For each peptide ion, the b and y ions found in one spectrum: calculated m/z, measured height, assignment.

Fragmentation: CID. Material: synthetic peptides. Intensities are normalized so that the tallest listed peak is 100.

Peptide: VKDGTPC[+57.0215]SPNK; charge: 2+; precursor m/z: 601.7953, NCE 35
228.1707	12	b2
261.1557	1	y2
299.6634	2	b6^2+
343.1976	12	b3
351.6656	3	y6^2+
358.2085	11	y3
400.2191	3	b4
402.1895	8	y7^2+
423.1947	2	b8^2+
445.2405	3	y4
471.7211	4	b9^2+
488.2137	2	y9^2+
501.2667	34	b5
528.7426	7	b10^2+
552.2611	46	y10^2+
702.3239	100	y6
758.3502	5	b7
803.3716	8	y7
845.3822	13	b8
860.3931	21	y8
942.4349	3	b9
975.4200	79	y9
1056.4779	9	b10

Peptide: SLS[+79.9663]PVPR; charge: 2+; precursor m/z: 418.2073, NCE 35
175.1190	11	y1
201.1234	27	b2
234.6501	2	y4^2+
272.1717	21	y2
318.1493	2	y5^2+
368.1217	100	b3
371.2401	4	y3
374.6913	5	y6^2+
465.1745	2	b4
468.2929	93	y4
564.2429	14	b5
635.2913	21	y5
661.2957	6	b6

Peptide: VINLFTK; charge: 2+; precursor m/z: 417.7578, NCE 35
147.1128	12	y1
213.1598	35	b2
248.1605	4	y2
254.6601	1	y4^2+
311.6816	9	y5^2+
327.2027	63	b3
368.2236	26	y6^2+
395.2289	25	y3
440.2867	1	b4
508.3130	15	y4
587.3552	7	b5
622.3559	100	y5
688.4028	17	b6
735.4399	10	y6

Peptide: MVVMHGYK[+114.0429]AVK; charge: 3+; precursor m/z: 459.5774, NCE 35
231.1162	7	b2
524.2739	7	y8^2+
566.2755	1	b9^2+
573.8080	100	y9^2+
623.3423	48	y10^2+
779.4410	1	y6

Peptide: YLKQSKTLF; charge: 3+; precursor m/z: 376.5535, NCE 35
166.0863	43	y1
267.1577	2	b4^2+
277.1547	18	b2
279.1703	1	y2
298.1761	4	y5^2+
310.6738	1	b5^2+
405.2496	4	b3
425.2451	14	b7^2+
426.2529	49	y7^2+
481.7871	100	b8^2+
482.7949	50	y8^2+
508.3130	3	y4
533.3082	2	b4
595.3450	6	y5
620.3402	3	b5
723.4036	1	y6
748.4352	2	b6

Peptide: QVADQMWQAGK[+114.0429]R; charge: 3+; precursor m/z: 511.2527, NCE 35
175.1190	7	y1
209.1321	2	y2^2+
228.1343	5	b2
237.6428	6	y3^2+
273.1613	25	y4^2+
299.1714	3	b3
337.1906	25	y5^2+
414.1983	6	b4
417.2568	7	y2
430.2303	97	y6^2+
474.2783	77	y3
495.7505	46	y7^2+
542.2569	5	b5
545.3154	100	y4
559.7798	50	y8^2+
617.2933	67	y9^2+
652.8118	63	y10^2+
673.2974	87	b6
679.3195	4	b11^2+
702.3461	6	y11^2+
859.3767	12	b7
987.4353	1	b8

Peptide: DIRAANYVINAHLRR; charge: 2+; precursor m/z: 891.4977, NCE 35
641.3365	1	b6
652.4001	1	y5
699.3917	3	y12^2+
726.3913	2	b13^2+
777.4422	2	y13^2+
804.3999	29	b7
833.9843	100	y14^2+
1130.5953	2	b10
1141.6589	1	y9
1397.7760	1	y12
1451.7754	2	b13
1607.8765	21	b14

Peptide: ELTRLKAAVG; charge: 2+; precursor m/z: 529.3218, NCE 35
175.1077	11	y2
243.1339	7	b2
246.1448	3	y3
317.1819	70	y4
344.1816	2	b3
357.7347	7	y7^2+
371.2345	12	b6^2+
406.7531	9	b7^2+
408.2585	6	y8^2+
442.2716	28	b8^2+
445.2769	8	y5
464.8005	39	y9^2+
491.8058	91	b9^2+
500.2827	22	b4
558.3610	5	y6
613.3668	31	b5
714.4621	5	y7
741.4617	100	b6
812.4988	30	b7
815.5098	16	y8
883.5359	32	b8

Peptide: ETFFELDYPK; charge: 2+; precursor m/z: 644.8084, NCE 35
231.0975	3	b2
244.1656	23	y2
318.1736	3	y5^2+
378.1660	1	b3
407.2289	33	y3
456.2291	6	y7^2+
522.2559	48	y4
525.2344	4	b4
529.7633	32	y8^2+
580.2871	11	y9^2+
635.3399	100	y5
654.2770	4	b5
764.3825	78	y6
767.3610	6	b6
882.3880	11	b7
911.4509	43	y7
1045.4513	11	b8
1058.5193	25	y8
1142.5040	6	b9
1159.5670	4	y9

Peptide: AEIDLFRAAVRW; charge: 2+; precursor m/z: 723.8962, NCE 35
361.1983	2	y2
429.1980	4	b4
453.2589	2	y7^2+
460.2667	2	y3
509.8009	100	y8^2+
531.3038	24	y4
567.3143	4	y9^2+
602.3409	14	y5
621.8513	33	b11^2+
623.8564	86	y10^2+
689.3505	4	b6
758.4420	2	y6
845.4516	8	b7
916.4887	2	b8
987.5258	6	b9
1086.5942	12	b10
1242.6953	4	b11

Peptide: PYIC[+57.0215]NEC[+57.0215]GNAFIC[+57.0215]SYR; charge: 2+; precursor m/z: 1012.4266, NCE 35
374.2074	6	b3
425.2143	14	y3
515.7424	2	y8^2+
534.2381	6	b4
585.2449	44	y4
624.2684	4	y10^2+
648.2810	4	b5
688.7897	1	y11^2+
698.3290	30	y5
745.8112	2	y12^2+
777.3236	10	b6
825.8265	6	y13^2+
845.3975	32	y6
882.3685	17	y14^2+
916.4346	24	y7
937.3542	11	b7
963.9002	7	y15^2+
994.3757	100	b8
1030.4774	13	y8
1087.4989	18	y9
1108.4187	6	b9
1179.4558	15	b10
1247.5295	39	y10
1326.5242	15	b11
1376.5721	19	y11
1439.6083	13	b12
1490.6151	13	y12
1599.6389	4	b13
1650.6458	24	y13
1686.6709	4	b14
1763.7299	6	y14
1849.7343	5	b15

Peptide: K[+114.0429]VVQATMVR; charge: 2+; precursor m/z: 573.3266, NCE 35
175.1190	3	y1
274.1874	5	y2
285.1739	1	b4^2+
342.2136	27	b2
405.2278	9	y3
441.2820	35	b3
506.2755	17	y4
577.3126	1	y5
640.3777	8	b5
705.3712	50	y6
741.4254	5	b6
804.4396	100	y7
872.4658	4	b7
903.5081	4	y8
971.5342	8	b8

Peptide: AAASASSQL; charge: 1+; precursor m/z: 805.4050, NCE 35
260.1605	4	y2
301.1506	4	b4
347.1925	4	y3
372.1878	10	b5
434.2245	11	y4
459.2198	15	b6
505.2617	10	y5
546.2518	20	b7
592.2937	22	y6
663.3308	18	y7
674.3104	100	b8
734.3679	2	y8